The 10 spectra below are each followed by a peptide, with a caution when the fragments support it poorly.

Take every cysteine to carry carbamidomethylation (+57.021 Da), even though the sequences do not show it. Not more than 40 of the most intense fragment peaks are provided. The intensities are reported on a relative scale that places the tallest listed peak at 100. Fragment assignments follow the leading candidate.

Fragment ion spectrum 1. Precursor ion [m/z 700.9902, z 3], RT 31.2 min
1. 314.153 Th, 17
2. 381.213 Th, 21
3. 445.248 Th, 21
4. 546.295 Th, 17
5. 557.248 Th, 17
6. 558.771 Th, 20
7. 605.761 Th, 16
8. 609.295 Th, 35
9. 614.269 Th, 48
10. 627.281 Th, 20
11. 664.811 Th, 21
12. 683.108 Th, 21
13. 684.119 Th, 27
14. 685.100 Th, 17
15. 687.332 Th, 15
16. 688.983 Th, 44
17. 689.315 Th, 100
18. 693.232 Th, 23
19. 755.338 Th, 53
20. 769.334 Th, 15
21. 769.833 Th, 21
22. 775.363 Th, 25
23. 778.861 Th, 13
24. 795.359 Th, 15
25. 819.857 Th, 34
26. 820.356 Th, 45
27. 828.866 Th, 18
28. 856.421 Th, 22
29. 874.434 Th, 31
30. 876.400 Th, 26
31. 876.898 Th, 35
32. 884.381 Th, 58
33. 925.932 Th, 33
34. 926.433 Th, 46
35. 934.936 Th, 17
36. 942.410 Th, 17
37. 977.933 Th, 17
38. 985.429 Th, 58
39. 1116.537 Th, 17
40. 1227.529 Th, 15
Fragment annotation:
  381.21 y3
  627.28 y5
  755.34 y6
  884.38 y7
  985.43 y8
  557.25 y9^2+
  1227.53 y10
  614.27 y10^2+
  828.87 y14^2+
  934.94 y16^2+
  445.25 b4
  546.30 b5
  775.36 b7
  874.43 b8
  1116.54 b10
  605.76 y10-NH3^2+
  769.33 y13-H2O^2+
  819.86 y14-H2O^2+
  820.36 y14-NH3^2+
  876.40 y15-H2O^2+
  876.90 y15-NH3^2+
  925.93 y16-H2O^2+
  926.43 y16-NH3^2+
  314.15 b3-H2O
  856.42 b8-H2O
  769.83 y13-H2O^2+ M+1
Proposed peptide: MTVLTNDVNQTEQDMYAK, confident

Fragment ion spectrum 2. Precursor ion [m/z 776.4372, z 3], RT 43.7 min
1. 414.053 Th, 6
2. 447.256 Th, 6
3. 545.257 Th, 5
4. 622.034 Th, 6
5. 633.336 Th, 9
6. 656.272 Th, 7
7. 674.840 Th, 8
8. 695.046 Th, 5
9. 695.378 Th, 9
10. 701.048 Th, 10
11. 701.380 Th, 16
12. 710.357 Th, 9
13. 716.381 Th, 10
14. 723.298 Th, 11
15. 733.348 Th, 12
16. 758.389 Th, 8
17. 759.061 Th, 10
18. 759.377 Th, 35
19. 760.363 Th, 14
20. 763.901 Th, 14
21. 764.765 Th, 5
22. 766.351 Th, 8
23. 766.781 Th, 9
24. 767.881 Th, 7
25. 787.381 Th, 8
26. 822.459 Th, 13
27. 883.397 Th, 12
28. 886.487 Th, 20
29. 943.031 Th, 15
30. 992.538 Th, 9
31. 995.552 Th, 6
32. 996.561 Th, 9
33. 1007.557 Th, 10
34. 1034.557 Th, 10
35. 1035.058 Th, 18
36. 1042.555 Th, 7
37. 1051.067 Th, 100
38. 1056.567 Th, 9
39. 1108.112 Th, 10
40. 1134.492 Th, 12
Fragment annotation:
  995.55 y9
  716.38 y13^2+
  822.46 y15^2+
  886.49 y16^2+
  943.03 y17^2+
  1007.56 y18^2+
  1051.07 y19^2+
  701.05 y19^3+
  1034.56 b19^2+
  1042.56 y19-NH3^2+
  701.38 y19^3+ M+1
  1035.06 b19^2+ M+1
Proposed peptide: ILSEIQVLADHIGIIHEGELK, fairly confident

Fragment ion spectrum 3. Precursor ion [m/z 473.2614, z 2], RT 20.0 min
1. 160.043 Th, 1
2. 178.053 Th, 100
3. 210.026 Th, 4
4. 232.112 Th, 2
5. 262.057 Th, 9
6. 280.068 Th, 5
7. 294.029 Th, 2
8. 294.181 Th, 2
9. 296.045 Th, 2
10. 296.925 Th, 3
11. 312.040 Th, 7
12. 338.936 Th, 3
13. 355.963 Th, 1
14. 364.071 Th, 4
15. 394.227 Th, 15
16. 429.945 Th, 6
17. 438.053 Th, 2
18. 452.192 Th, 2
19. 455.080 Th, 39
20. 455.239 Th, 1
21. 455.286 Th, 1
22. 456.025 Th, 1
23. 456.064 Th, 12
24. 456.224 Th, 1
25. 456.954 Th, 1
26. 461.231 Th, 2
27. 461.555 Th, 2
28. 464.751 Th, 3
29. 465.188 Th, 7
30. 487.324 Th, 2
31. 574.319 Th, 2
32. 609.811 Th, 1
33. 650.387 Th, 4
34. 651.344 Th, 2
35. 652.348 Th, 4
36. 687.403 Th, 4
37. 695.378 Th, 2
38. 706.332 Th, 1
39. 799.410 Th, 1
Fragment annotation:
  487.32 y5
  650.39 y6
  394.23 y7^2+
  799.41 b8
  464.75 parent-NH3^2+
Proposed peptide: SAHYGLGLK, leaning

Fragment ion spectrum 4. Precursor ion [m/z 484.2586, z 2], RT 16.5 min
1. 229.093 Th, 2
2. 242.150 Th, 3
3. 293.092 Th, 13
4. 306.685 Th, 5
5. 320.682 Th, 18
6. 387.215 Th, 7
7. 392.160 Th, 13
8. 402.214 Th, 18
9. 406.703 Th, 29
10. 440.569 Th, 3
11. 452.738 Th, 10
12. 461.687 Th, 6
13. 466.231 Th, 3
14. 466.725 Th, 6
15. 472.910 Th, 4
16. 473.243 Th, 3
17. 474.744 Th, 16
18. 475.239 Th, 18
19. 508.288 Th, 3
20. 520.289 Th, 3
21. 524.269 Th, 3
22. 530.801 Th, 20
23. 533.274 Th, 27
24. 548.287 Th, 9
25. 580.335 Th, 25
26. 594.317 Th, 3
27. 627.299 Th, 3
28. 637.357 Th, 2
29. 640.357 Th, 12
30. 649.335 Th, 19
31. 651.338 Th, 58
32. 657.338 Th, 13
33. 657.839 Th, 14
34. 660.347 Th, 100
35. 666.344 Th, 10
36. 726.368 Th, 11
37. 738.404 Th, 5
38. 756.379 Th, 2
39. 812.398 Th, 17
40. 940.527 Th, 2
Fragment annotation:
  627.30 y5
  726.37 y6
  242.15 b2
Proposed peptide: LQVTSEYK, doubtful

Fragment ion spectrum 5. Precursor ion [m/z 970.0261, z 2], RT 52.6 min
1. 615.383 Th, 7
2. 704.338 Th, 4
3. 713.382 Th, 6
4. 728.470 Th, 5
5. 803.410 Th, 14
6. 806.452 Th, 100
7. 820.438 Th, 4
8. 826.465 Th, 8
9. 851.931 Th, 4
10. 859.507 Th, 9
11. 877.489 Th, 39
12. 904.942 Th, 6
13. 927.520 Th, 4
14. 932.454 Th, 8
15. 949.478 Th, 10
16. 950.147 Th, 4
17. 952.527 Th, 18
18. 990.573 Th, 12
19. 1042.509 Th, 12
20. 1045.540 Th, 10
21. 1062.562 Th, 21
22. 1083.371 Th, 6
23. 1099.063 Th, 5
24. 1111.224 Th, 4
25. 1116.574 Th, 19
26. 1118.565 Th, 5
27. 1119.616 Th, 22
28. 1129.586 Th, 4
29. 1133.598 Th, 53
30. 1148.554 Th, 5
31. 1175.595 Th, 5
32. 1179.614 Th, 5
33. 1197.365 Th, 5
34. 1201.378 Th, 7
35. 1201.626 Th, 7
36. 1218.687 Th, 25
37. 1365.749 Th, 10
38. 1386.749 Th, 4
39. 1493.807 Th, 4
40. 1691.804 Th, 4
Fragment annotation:
  806.45 y8
  877.49 y9
  990.57 y10
  1119.62 y11
  1218.69 y12
  1365.75 y13
  1493.81 y15
  820.44 b8
  949.48 b9
  1062.56 b10
  1133.60 b11
  1386.75 b14
  704.34 b7-NH3
  803.41 b8-NH3
  932.45 b9-NH3
  1045.54 b10-NH3
  1116.57 b11-NH3
Proposed peptide: LANFGAFVEIAPGVQGLVH, fairly confident

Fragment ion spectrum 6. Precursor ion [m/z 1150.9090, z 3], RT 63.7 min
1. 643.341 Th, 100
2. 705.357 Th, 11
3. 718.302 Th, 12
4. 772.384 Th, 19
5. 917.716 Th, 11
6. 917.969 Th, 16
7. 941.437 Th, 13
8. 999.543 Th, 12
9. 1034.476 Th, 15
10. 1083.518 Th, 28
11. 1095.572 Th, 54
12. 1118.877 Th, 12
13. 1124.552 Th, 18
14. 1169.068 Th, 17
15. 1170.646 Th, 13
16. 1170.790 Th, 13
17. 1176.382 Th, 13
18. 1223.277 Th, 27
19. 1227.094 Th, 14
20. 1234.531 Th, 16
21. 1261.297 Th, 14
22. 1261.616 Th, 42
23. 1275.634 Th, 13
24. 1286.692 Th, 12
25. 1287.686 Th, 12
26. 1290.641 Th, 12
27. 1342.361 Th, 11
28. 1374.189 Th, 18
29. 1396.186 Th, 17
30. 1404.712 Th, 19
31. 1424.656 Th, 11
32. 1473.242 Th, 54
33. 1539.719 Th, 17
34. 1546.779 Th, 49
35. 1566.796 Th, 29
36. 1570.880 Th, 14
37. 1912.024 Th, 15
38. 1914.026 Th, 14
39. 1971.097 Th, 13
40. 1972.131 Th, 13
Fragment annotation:
  643.34 y6
  772.38 y7
  1034.48 y9
  1261.62 y11
  1424.66 y12
  1539.72 y13
  941.44 y16^2+
  1374.19 y25^2+
  1473.24 y27^2+
  1546.78 y28^2+
  999.54 b10
  1286.69 b13
  1912.02 b19
  1287.69 b13 M+1
Proposed peptide: GTSIFPTPVVGMVGLIENVN[+0.9840]YLNDFEPQVGDK, leaning; or GTSIFPTPVVGMVGLIEN[+0.9840]VNYLNDFEPQVGDK, doubtful
The site of the modification is ambiguous.

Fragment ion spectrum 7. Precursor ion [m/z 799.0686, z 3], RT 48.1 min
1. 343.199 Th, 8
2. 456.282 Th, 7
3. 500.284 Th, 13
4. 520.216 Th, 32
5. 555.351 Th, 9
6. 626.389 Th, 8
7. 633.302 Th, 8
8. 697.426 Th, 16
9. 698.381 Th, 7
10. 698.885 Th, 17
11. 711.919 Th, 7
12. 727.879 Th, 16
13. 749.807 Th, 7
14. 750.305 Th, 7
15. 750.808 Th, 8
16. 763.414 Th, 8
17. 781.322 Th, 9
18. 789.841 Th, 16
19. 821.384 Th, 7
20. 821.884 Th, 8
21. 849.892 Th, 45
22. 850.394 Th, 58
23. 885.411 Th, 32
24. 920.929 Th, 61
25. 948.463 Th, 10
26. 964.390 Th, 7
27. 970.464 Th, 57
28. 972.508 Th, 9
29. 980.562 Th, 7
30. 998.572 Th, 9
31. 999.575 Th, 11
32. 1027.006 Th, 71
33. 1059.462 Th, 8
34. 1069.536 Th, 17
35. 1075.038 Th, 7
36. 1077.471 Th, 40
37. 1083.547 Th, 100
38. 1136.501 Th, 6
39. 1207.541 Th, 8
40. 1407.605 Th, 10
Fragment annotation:
  500.28 y4
  821.38 y14^2+
  849.89 y15^2+
  885.41 y16^2+
  920.93 y17^2+
  970.46 y18^2+
  1027.01 y19^2+
  1083.55 y20^2+
  343.20 b3
  456.28 b4
  555.35 b5
  626.39 b6
  697.43 b7
  1075.04 y20-NH3^2+
  821.88 y14^2+ M+1
  850.39 y15^2+ M+1
Proposed peptide: TQILVAAGADLFGEEINMPQQK + a sodium ion in place of a proton (+21.982 Da) (site open), tentative

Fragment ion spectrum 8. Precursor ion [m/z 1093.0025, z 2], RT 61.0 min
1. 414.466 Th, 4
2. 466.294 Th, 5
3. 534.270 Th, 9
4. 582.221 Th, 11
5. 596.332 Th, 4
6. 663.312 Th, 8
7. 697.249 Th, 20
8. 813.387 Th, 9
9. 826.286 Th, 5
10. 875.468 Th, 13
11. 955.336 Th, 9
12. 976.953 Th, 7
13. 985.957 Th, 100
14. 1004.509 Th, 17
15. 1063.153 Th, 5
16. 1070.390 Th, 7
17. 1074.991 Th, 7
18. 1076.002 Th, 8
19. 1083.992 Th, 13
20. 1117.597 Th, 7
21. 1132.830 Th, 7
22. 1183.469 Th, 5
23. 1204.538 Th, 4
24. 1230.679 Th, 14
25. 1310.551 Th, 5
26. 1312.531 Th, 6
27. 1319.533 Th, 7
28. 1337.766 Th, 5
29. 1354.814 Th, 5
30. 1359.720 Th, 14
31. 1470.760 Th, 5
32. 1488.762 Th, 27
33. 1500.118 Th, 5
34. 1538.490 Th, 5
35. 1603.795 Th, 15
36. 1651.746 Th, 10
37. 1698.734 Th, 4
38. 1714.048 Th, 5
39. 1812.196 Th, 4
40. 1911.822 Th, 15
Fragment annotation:
  534.27 y4
  663.31 y5
  875.47 y7
  1004.51 y8
  1117.60 y9
  1230.68 y10
  1359.72 y11
  1488.76 y12
  1603.80 y13
  582.22 b5
  697.25 b6
  826.29 b7
  955.34 b8
  1310.55 b11
  1651.75 b14
  1911.82 b16
  1470.76 y12-H2O
  1083.99 parent-H2O^2+
Proposed peptide: VDMVDDEELLELVEMEVR plus a sodium ion in place of a proton (+21.982 Da), site not determined, fairly confident

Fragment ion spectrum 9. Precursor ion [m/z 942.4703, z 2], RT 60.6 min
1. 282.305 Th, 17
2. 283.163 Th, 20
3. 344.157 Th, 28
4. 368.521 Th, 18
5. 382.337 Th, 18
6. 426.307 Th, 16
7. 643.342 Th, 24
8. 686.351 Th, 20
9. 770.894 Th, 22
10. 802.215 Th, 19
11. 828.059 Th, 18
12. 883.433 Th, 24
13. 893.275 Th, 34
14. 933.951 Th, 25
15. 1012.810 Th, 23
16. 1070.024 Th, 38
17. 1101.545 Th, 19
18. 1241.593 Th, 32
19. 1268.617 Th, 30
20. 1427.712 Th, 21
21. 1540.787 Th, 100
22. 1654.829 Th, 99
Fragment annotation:
  344.16 y3
  643.34 y6
  883.43 b8
  1241.59 b11
  1427.71 b13
  1540.79 b14
  1654.83 b15
  933.95 parent-NH3^2+
Proposed peptide: CPDVVQALNLMSVINPN, leaning

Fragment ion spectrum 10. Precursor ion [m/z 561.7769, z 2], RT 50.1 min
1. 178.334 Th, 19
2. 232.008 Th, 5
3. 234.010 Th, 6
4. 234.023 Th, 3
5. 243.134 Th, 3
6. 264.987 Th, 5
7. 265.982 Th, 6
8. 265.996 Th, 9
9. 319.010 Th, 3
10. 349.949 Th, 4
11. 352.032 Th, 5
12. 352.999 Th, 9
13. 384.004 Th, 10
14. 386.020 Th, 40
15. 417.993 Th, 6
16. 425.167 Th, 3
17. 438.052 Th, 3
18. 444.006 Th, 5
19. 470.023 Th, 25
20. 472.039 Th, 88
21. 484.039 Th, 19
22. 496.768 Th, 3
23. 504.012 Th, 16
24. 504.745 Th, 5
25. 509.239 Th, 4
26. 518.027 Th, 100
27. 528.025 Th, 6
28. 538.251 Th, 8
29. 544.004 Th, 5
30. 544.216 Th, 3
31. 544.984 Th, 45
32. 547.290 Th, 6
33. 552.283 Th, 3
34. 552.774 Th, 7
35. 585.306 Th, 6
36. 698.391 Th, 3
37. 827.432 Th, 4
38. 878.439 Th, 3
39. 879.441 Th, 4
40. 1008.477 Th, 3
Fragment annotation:
  425.17 y3
  538.25 y4
  585.31 b5
  698.39 b6
  827.43 b7
  552.77 parent-H2O^2+
Proposed peptide: IWDGLLEYN, tentative

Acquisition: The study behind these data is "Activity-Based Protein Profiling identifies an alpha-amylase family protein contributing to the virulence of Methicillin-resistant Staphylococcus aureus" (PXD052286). Organism: Staphylococcus aureus. Activity-based protein profiling was used to find active retaining glycosidases in methicillin-resistant Staphylococcus aureus as possible drug targets. Live USA300 JE2 cells were labelled with a cocktail of three biotinylated glycosidase probes or with DMSO vehicle, in three biological replicates, and the probe-bound proteins were enriched on streptavidin and identified by LC-MS/MS. Candidate enzymes were then tested by CRISPRi silencing for growth, biofilm formation and virulence. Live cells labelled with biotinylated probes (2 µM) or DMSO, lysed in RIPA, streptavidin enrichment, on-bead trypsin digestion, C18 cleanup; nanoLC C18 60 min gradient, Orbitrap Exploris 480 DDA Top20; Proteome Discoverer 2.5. The sample: strain: USA300 JE2; material: cells; medium: tryptic soy agar with 100 mM MgCl2; time: 24 h growth; extract: streptavidin enrichment of probe-labelled proteins. Proteolysis was carried out with trypsin. Ions fragmented via CID.